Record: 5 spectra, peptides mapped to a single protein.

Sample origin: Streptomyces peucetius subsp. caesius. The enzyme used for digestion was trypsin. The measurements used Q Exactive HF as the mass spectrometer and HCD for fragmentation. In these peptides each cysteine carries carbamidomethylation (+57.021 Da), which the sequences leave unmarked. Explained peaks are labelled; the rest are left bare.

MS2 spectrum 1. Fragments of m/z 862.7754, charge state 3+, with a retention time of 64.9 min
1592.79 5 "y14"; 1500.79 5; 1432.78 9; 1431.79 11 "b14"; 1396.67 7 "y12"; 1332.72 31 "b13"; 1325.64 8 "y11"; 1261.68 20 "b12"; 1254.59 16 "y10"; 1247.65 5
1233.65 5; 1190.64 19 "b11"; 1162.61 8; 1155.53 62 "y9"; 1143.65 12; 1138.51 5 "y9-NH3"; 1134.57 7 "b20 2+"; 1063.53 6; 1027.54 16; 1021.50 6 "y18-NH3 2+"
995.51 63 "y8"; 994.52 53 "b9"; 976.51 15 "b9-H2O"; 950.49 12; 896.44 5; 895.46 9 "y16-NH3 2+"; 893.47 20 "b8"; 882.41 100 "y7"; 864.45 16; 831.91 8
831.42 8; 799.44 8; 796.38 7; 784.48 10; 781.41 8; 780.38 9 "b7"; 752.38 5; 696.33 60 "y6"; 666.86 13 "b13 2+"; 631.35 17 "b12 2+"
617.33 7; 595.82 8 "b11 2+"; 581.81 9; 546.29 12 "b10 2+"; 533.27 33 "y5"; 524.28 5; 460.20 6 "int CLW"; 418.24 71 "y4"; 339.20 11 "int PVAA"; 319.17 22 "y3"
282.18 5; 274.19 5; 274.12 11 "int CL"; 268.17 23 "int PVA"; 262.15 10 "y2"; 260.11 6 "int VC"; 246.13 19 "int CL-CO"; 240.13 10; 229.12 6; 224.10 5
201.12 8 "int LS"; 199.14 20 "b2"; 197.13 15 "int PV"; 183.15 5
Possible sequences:
#1 VVLSEDHLTPVAAVCLWYDVGSR, probability 99%

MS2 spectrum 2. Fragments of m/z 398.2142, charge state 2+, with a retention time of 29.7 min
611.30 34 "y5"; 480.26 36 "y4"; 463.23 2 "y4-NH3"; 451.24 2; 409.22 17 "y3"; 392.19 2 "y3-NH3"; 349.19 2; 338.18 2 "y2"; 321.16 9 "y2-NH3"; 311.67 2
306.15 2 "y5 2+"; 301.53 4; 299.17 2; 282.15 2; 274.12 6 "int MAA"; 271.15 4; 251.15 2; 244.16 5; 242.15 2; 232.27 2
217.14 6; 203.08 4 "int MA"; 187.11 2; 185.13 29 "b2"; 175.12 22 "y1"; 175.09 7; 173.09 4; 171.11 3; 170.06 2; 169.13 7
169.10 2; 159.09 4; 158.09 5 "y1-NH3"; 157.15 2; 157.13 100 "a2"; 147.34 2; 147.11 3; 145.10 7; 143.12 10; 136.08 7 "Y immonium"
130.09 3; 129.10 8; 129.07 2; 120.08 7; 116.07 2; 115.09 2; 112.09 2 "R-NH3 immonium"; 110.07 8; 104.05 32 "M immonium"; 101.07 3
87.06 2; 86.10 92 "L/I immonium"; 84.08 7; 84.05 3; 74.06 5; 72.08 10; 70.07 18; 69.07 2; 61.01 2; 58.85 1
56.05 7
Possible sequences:
#1 ALMAAYR, probability 99%

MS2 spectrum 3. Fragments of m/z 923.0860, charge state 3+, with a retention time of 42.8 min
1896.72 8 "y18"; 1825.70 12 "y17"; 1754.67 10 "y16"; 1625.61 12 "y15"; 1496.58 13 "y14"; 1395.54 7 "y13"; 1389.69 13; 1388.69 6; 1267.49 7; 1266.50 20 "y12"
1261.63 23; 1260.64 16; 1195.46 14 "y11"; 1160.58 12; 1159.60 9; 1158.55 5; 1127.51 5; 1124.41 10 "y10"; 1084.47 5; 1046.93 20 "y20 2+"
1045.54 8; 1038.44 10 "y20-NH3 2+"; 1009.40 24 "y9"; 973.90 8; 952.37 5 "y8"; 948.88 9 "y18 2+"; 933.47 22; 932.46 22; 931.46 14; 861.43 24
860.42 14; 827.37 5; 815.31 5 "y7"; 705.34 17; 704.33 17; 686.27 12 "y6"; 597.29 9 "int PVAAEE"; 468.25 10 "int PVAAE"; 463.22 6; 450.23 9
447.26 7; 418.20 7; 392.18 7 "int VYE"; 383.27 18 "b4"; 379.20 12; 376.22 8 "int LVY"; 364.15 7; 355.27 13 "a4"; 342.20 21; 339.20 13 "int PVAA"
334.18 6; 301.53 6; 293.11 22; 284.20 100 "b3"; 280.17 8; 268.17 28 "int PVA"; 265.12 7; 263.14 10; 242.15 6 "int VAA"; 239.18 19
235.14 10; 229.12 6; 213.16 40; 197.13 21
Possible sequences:
#1 AVLVYEPVAAEETEAADGHEHEGTDQ, probability 99%
Probable co-eluting peptide: IVELQTNLAGVSAQNER (2+, m/z 921.49): 213.16 = b2, 342.20 = b3, 418.20 = y3, 704.33 = y6, 860.42 = y8

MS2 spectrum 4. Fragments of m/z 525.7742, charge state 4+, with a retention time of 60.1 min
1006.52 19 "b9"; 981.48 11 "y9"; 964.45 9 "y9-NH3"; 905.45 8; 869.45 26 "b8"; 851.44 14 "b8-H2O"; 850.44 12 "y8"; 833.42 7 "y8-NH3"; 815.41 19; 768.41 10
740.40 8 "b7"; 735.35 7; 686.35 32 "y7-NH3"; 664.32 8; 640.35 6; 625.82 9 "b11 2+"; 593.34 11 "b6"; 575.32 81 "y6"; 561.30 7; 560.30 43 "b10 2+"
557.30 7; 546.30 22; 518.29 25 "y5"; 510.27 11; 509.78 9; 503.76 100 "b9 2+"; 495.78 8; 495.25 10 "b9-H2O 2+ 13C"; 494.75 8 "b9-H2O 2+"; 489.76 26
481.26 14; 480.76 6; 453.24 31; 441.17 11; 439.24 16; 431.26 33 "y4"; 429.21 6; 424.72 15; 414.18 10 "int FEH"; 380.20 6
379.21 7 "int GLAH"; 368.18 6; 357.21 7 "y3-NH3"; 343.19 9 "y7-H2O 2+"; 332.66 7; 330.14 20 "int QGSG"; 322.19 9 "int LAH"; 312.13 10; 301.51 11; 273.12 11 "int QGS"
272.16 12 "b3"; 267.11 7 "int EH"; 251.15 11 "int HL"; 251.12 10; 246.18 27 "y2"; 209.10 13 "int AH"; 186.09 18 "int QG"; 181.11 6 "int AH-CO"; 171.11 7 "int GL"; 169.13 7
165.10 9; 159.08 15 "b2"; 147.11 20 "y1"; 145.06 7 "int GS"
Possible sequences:
#1 TGLAHLFEHLMFQGSGQVK, probability 99%

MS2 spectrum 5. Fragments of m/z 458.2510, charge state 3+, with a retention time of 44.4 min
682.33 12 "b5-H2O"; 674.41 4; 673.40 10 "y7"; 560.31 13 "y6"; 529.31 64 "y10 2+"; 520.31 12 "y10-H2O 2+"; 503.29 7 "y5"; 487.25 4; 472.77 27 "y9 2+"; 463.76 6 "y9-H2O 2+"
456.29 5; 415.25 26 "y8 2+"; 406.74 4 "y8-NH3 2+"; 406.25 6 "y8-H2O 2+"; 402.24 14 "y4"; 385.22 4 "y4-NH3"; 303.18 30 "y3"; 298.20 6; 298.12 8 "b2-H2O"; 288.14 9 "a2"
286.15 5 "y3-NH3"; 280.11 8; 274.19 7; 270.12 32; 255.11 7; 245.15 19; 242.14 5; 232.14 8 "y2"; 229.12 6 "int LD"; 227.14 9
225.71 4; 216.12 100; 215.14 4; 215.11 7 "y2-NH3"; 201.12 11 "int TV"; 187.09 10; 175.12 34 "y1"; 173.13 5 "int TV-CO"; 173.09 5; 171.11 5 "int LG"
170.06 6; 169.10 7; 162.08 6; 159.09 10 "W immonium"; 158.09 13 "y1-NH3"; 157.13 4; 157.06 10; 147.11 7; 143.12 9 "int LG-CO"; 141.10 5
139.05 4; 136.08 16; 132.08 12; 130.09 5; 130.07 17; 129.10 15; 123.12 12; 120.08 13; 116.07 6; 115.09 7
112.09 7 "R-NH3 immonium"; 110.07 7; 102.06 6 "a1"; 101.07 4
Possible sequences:
#1 EWLDRLGTVAGR, probability 99%

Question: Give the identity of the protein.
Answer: Insulinase family protein (OGH68_27895, A0ABY6ID21).

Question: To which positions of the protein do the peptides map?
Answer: VVLSEDHLTPVAAVCLWYDVGSR (27-49), TGLAHLFEHLMFQGSGQVK (56-74), ALMAAYR (260-266), EWLDRLGTVAGR (367-378), AVLVYEPVAAEETEAADGHEHEGTDQ (424-449).

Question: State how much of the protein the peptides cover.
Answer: Out of 449 residues, 87; that is 19%.